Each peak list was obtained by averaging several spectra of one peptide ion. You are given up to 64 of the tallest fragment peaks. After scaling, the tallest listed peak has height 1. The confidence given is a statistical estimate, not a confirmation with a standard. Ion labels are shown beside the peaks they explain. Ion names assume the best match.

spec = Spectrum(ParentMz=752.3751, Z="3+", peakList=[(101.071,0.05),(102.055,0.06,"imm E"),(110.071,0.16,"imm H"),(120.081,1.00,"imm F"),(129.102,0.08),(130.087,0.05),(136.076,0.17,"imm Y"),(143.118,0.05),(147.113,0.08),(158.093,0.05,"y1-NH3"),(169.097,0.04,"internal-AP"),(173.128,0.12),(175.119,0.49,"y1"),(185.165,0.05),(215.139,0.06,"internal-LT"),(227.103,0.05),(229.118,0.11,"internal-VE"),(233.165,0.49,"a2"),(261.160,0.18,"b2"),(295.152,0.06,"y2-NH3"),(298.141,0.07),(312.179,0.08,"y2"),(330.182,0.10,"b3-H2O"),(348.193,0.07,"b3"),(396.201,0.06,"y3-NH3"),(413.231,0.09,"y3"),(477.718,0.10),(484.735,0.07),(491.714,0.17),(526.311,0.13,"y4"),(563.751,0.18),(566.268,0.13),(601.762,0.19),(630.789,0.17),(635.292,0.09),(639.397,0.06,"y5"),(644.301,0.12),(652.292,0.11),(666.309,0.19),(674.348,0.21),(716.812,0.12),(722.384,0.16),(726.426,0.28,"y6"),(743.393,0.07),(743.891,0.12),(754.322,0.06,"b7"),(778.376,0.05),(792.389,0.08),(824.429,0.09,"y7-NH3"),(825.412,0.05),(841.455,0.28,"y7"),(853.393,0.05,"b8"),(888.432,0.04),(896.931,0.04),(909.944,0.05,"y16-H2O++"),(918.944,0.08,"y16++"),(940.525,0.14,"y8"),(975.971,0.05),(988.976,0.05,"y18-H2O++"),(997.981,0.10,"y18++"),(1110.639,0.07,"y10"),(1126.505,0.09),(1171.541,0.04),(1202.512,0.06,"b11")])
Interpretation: FLSAPEAVEYGLVDSILTHR with a potassium ion in place of a proton (+37.956 Da); the site is not settled (99%)
From protein: ATP-dependent Clp protease proteolytic subunit (clpP, P0A6G7); Protein positions: 187-206; Organism: Escherichia coli

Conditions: The specimen is from Escherichia coli. Fragmented by HCD.